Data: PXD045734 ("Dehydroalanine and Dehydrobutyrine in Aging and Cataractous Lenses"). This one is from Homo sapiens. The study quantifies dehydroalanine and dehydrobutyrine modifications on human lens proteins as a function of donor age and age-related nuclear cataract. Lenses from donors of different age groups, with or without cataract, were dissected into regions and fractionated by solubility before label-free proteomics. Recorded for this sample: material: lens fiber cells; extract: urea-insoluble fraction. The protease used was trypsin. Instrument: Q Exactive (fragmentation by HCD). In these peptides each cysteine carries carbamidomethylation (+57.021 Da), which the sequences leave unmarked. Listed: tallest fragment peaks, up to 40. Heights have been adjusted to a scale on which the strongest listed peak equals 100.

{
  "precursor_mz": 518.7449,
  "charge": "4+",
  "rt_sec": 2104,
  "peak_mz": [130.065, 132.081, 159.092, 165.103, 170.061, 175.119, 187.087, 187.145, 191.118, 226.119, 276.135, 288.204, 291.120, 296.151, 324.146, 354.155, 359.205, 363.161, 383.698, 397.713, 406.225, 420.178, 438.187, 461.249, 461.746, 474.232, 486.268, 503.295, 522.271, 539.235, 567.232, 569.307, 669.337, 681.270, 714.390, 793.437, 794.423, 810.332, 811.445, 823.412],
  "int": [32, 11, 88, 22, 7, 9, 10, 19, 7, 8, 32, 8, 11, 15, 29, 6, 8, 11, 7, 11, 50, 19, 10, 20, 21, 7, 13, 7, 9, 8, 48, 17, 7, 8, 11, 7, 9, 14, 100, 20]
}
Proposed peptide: none found